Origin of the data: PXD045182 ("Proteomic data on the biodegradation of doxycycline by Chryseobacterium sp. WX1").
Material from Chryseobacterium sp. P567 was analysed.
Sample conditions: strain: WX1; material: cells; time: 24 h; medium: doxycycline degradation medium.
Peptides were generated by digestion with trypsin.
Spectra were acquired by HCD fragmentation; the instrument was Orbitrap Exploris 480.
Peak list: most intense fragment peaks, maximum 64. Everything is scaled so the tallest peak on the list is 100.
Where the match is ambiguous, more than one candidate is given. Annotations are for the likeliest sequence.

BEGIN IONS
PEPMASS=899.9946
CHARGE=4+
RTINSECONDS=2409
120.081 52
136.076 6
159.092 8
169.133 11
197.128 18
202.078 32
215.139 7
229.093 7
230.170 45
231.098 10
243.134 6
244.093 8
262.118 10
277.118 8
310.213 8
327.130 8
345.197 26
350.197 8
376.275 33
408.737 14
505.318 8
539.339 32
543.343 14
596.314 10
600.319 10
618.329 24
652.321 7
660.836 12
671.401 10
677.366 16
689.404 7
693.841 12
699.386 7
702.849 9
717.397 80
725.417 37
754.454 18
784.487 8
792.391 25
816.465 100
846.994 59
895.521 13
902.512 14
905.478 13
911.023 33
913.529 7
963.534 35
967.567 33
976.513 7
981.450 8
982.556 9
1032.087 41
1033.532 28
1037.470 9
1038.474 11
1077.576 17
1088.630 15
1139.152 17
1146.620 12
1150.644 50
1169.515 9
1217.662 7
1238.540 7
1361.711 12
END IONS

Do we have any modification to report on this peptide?
Yes, as follows: a TMT 6/10/11-plex tag on the N-terminus, deamidation on N1, a TMT 6/10/11-plex tag on K18 and a TMT 6/10/11-plex tag on K26.

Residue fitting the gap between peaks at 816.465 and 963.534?
It works out to 147.069, which fits phenylalanine (F) (residue mass 147.068).

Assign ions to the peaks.
120.081: immonium F, 136.076: immonium Y, 159.092: immonium W, 197.128: internal-TI-H2O, 215.139: internal-TI, 229.093: internal-NN, 230.170: tag ion, 231.098: internal-ET, 243.134: internal-IE, 244.093: internal-NE, 262.118: internal-FN, 345.197: b1, 376.275: y1, 539.339: y2, 543.343: internal-GQK(tmt), 600.319: b4-H2O, 618.329: b4, 671.401: internal-QGQK(tmt), 689.404: a5, 699.386: b5-H2O, 717.397: b5, 725.417: y3, 754.454: y9^2+, 816.465: b6, 846.994: y11^2+, 895.521: y5, 902.512: y12-NH3^2+, 911.023: y12^2+, 963.534: b7, 967.567: y13^2+, 982.556: y6, 1032.087: y14^2+, 1077.576: b8, 1088.630: y15^2+, 1139.152: y16^2+, 1150.644: y8

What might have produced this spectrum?
(tmt)-N(deam)TATVVFNNETIELQGQK(tmt)PASGIWYK(tmt) (99%)

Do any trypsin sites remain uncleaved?
No missed cleavages.

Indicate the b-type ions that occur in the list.
b1, b4, b5, b6, b7 and b8.